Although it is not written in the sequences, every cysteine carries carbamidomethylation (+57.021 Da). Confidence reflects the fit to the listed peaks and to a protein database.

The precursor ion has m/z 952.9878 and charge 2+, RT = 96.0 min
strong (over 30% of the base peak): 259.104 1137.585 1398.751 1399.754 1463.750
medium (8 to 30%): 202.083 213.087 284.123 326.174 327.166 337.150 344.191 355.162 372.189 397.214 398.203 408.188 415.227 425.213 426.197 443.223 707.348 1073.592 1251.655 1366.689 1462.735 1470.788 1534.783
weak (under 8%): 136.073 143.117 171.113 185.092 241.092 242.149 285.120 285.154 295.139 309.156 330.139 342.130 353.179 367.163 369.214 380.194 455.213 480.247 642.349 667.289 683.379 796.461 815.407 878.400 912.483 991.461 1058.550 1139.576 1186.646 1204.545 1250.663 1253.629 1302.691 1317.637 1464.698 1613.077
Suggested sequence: SNGLAPDLPEDLYM[+15.9949]LIK
Match probability: 99%
Alternative assignments: n/a
Mods: oxidation on M14
Elemental formula: C85H137N19O28S
Explained intensity: 51%
Bond coverage: 8 of 16
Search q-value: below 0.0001
Protein: Small ribosomal subunit protein uS15 N-terminal domain-containing protein (SMACR_00420, A0A8S8ZUF8)
Residues: 77-93
Measured neutral mass: 1903.961 Da
Marked peaks: 136.073 (Imm-Y) | 202.083 (b2) | 241.092 (b3-H2O) | 242.149 (internal-GLA) | 259.104 (b3) | 284.123 (internal-APD) | 285.154 (internal-NGL) | 342.130 (internal-PED) | 344.191 (a4) | 355.162 (b4-NH3) | 372.189 (b4) | 415.227 (a5) | 425.213 (b5-H2O) | 426.197 (b5-NH3) | 443.223 (b5) | 455.213 (internal-DLPE) | 667.289 (internal-PDLPED) | 683.379 (y5) | 796.461 (y6) | 1073.592 (y9-CH4SO) | 1137.585 (y9) | 1250.663 (y10) | 1398.751 (y12-CH4SO) | 1399.754 (y12-CH4SO isotope) | 1462.735 (y12)

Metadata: The material is from Sordaria macrospora. Recorded for this sample: strain: R19027 (wild type); genotype: wild type; genome: PRJNA391581; material: mycelium; time: 7 days; medium: BMM liquid medium; method: trypsin digestion, pH 8. Protease used: trypsin.